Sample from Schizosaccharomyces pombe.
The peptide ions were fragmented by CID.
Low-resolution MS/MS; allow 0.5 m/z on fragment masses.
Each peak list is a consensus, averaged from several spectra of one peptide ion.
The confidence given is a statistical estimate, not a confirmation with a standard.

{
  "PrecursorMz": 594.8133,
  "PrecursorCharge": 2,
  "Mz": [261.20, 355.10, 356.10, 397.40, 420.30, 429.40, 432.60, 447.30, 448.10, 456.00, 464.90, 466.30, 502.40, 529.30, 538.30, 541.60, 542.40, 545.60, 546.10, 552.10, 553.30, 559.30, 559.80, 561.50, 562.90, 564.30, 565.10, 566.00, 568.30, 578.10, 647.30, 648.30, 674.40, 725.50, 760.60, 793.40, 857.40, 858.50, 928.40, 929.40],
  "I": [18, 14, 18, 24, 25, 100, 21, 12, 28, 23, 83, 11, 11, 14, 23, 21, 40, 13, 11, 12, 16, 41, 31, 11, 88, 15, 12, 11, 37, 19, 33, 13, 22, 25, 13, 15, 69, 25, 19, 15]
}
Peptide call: LFAPLSHTM(ox)R
Posterior probability: 99%
PTMs: oxidation on M9; Elemental formula: C53H85N15O14S; Matched intensity: 41%; Bonds covered: 5 of 9; Taxon: Schizosaccharomyces pombe
Annotation: [(647.30, "y5"), (760.60, "y6"), (857.40, "y7"), (928.40, "y8"), (464.90, "y8 2+"), (538.30, "y9 2+"), (261.20, "b2"), (542.40, "b5"), (429.40, "b4 or y7 2+"), (648.30, "y5 isotope"), (858.50, "y7 isotope")]